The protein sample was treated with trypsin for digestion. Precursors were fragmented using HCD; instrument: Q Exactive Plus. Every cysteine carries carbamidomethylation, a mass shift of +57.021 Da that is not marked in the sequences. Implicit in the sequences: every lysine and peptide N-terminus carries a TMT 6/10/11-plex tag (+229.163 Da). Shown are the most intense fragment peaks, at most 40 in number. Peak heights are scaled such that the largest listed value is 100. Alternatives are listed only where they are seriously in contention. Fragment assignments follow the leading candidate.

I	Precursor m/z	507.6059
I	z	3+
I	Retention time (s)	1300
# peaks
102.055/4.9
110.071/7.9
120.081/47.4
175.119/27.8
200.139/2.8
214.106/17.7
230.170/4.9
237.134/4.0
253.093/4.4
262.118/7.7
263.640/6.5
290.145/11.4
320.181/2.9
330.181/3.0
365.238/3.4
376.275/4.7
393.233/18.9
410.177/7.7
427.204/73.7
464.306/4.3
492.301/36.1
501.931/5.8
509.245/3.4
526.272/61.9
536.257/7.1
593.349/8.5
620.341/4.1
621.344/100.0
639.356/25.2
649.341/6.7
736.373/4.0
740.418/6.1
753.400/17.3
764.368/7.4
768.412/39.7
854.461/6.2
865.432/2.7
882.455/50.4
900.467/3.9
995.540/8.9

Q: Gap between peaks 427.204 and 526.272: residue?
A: The residue matching the gap of 99.068 is valine (V), residue mass 99.068.

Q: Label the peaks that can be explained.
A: 102.055 (Imm-E), 110.071 (Imm-H), 120.081 (Imm-F), 175.119 (y1), 214.106 (y3^2), 230.170 (tag ion), 237.134 (internal-VH), 253.093 (internal-HD), 262.118 (internal-FN), 263.640 (y4^2), 290.145 (y2), 320.181 (y5^2), 365.238 (a1), 393.233 (b1), 410.177 (y3-NH3), 427.204 (y3), 464.306 (a2), 492.301 (b2), 501.931 (prec-NH3^3), 509.245 (y4-NH3), 526.272 (y4), 593.349 (a3), 621.344 (b3), 639.356 (y5), 736.373 (y6-NH3), 740.418 (a4), 753.400 (y6), 768.412 (b4), 854.461 (a5), 865.432 (b5-NH3), 882.455 (b5), 900.467 (y7), 995.540 (b6)

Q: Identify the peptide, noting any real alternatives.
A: YVEFNLVHDR (confidence 99%)

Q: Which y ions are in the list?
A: y1, y2, y3, y4, y5, y6 and y7.